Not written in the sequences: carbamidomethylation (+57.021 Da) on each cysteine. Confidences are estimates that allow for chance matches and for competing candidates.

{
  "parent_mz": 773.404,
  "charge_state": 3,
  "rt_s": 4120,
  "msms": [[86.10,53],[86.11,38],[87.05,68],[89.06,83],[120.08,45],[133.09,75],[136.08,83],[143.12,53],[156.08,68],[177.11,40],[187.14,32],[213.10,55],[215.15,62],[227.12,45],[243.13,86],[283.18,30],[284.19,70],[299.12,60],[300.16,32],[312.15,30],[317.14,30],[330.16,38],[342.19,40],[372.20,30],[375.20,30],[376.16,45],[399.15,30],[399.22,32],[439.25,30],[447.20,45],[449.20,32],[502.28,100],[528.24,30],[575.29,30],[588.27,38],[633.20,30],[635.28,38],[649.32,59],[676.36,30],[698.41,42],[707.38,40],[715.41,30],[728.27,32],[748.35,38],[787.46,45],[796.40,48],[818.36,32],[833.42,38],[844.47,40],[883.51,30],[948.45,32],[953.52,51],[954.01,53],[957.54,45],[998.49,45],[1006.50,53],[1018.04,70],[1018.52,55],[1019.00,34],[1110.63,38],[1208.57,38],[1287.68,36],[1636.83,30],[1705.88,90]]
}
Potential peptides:
1. GIIESLDLLRPIYSLTSAYGH	high, 99%
PTMs: none | Elemental formula: C106H168N26O32 | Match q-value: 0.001 | Protein match: S-adenosylmethionine synthase (metK, P56460) | Residues: 340-360 | Protein's organism: Helicobacter pylori | Peptide ends: one end was not made by the enzyme | Residues the ladder does not order: G1-I3, S5-L6, D7-R10, P11-S14, T16-S17
Fragment annotation:
* 86.10 = immonium L/I
* 143.12 = a2
* 156.08 = y1
* 213.10 = y2
* 284.19 = b3
* 330.16 = IES internal
* 376.16 = y3
* 447.20 = y4
* 635.28 = y6
* 748.35 = y7
* 953.52 = y17^2+
* 1018.04 = y18^2+
* 1110.63 = b10
* 1208.57 = y11
* 1705.88 = y15

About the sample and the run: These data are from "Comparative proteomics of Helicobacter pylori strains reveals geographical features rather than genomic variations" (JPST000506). Conditions of this sample: organism: Helicobacter pylori. Proteolysis: trypsin.